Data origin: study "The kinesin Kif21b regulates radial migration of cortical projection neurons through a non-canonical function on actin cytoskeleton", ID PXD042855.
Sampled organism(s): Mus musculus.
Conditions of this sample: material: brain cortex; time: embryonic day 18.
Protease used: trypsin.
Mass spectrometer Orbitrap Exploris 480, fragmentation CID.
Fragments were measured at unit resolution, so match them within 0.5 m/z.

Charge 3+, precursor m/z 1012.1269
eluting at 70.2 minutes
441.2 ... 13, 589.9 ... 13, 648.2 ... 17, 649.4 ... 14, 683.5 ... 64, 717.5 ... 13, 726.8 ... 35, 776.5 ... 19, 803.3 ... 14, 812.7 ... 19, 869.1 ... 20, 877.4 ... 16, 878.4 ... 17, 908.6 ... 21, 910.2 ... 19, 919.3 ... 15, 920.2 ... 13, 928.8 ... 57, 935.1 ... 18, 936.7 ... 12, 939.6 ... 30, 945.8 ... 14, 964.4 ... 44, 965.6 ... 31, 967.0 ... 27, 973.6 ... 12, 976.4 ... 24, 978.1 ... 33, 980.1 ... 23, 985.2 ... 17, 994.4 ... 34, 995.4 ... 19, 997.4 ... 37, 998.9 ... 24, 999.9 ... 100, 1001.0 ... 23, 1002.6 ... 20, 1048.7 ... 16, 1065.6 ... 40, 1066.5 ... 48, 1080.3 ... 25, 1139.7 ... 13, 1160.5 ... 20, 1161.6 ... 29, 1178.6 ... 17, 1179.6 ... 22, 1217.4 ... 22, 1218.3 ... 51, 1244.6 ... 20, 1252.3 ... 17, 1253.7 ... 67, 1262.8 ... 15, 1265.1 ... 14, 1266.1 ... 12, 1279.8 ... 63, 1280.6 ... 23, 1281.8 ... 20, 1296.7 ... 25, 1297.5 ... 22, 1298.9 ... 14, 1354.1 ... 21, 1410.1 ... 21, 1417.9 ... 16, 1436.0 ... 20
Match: TPQNSADC(cam)TYNLSSTLTLTSTQ(deam)YNSHK isolated at M+1 (prob. 0.35); TPQ(deam)NSADC(cam)TYN(deam)LSSTLTLTSTQYNSHK (prob. 0.30); TPQN(deam)SADC(cam)TYNLSSTLTLTSTQYNSHK isolated at M+1 (prob. 0.15); TPQN(deam)SADC(cam)TYN(deam)LSSTLTLTSTQYNSHK (prob. 0.10)
Ions assigned for the first candidate: [(1253.7, "y22++"), (683.5, "b12++"), (1218.3, "y21++"), (1066.5, "y9"), (726.8, "b13++"), (978.1, "y26+++"), (1161.6, "y10-H2O"), (1179.6, "y10"), (1354.1, "y24++"), (1160.5, "y20++"), (648.2, "y5"), (878.4, "y7"), (877.4, "b16++"), (441.2, "b4")]